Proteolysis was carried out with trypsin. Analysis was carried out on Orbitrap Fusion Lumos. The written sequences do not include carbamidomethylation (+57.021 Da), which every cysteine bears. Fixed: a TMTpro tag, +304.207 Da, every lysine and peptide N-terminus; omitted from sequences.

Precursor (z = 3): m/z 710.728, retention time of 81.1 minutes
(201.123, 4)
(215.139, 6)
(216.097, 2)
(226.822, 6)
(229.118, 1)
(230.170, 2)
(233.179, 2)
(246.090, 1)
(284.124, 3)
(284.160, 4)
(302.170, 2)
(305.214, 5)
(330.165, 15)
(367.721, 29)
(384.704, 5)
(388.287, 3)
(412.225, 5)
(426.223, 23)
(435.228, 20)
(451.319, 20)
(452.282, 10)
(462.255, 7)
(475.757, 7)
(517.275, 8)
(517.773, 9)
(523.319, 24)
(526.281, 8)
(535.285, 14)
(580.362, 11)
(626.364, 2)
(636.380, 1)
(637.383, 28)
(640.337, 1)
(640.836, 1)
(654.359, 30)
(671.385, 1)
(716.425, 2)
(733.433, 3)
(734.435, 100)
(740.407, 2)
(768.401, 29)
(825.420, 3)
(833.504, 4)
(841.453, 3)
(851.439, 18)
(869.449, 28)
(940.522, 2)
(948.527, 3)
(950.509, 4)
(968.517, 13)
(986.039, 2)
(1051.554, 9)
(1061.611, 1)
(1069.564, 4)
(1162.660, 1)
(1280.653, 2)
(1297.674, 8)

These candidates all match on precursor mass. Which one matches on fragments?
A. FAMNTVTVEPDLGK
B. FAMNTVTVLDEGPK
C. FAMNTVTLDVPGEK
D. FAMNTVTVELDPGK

Candidate C. How many b and y ions match? 12 for A, 12 for B, 17 for C and 12 for D.

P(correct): 0.99
Interpreted peaks:
734.435  y4
654.359  b3
367.721  y4++
768.401  b4
637.383  y3
869.449  b5
523.319  b2
451.319  y1
851.439  b5-H2O
330.165  int. TLD
968.517  b6
580.362  y2
452.282  b1
1051.554  b7-H2O
1297.674  b9
215.139  int. TL
305.214  cleaved tag
201.123  int. TV
950.509  b6-H2O
1069.564  b7
284.160  int. TVT-H2O
833.504  y5
948.527  y6
841.453  a5
284.124  int. PGE
716.425  y4-H2O
302.170  int. TVT
216.097  int. NT
740.407  a4
940.522  a6
626.364  a3
1280.653  b9-NH3
246.090  int. MN
1162.660  y8
229.118  int. LD
1061.611  y7